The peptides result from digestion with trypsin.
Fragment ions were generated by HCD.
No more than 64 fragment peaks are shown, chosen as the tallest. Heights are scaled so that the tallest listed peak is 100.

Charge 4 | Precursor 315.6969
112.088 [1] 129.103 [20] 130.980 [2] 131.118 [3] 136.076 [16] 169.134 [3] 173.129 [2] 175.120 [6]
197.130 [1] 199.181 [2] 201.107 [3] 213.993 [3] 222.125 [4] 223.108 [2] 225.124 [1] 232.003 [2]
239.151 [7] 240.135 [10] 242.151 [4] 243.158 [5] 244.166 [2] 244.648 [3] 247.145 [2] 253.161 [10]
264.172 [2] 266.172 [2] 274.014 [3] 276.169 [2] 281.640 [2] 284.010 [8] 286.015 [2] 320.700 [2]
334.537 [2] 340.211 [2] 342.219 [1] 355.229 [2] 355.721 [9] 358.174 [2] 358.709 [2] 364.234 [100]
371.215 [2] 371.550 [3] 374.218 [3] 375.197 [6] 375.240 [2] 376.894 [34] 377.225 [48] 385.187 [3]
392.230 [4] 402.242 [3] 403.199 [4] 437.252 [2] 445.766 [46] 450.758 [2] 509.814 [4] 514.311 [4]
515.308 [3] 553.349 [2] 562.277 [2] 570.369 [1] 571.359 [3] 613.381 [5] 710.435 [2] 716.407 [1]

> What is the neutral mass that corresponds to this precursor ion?
1258.758 Da, i.e. (m/z − 1.00728) × 4.

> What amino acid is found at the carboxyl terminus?
Arginine (R).

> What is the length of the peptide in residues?
Residue count: 10.

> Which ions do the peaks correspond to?
364.234 → y_6++
445.766 → y_7++
136.076 → imm Y
355.721 → y_6-NH3++
175.120 → y_1
613.381 → y_5-NH3
243.158 → y_6+++
242.151 → b_2
514.311 → y_4-NH3
509.814 → y_8++
169.134 → internal-PV-CO
266.172 → y_4++
375.240 → y_3
437.252 → y_7-NH3++
355.229 → y_6-H2O++
710.435 → y_6-NH3
553.349 → internal-PVRVT
276.169 → y_2
340.211 → y_8+++
112.088 → imm R-NH3
225.124 → b_2-NH3
197.130 → internal-PV

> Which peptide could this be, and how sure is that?
- LQKYPVRVTR: very high, 99%